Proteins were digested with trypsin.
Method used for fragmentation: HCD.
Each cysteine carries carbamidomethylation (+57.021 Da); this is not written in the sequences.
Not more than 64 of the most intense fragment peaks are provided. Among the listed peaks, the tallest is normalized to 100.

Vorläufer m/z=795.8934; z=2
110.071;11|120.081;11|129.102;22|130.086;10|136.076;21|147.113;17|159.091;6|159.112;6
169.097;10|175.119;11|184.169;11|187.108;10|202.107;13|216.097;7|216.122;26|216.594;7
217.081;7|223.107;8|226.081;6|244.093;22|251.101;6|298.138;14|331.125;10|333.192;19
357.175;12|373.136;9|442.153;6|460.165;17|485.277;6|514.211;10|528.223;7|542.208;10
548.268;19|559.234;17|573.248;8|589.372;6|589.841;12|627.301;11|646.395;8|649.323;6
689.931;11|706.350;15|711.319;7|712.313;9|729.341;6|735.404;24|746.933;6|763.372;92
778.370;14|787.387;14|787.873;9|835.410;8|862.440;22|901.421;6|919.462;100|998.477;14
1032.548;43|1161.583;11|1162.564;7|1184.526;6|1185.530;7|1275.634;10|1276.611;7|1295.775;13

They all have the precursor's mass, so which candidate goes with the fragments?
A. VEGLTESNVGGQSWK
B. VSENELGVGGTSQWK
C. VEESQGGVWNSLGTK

Choice B, VSENELGVGGTSQWK. For the b and y ions, the match counts are 2 for A, 13 for B and 2 for C.

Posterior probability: 99%
Assigned peaks: {"y(1)-H2O": 129.102, "y(1)-NH3": 130.086, "y(1)": 147.113, "imm(W)": 159.091, "a(2)": 159.112, "b(2)-H2O": 169.097, "b(2)": 187.108, "int SQ": 216.097, "int SE": 217.081, "int EN-H2O": 226.081, "int EN": 244.093, "b(3)-H2O": 298.138, "int SEN": 331.125, "y(2)": 333.192, "int NEL": 357.175, "int ENE": 373.136, "int SENE": 460.165, "b(5)-NH3": 542.208, "b(5)": 559.234, "y(5)": 649.323, "y(6)": 706.350, "b(7)-NH3": 712.313, "b(7)": 729.341, "y(7)": 763.372, "y(8)": 862.440, "y(9)": 919.462, "y(10)": 1032.548, "y(11)": 1161.583, "y(12)": 1275.634}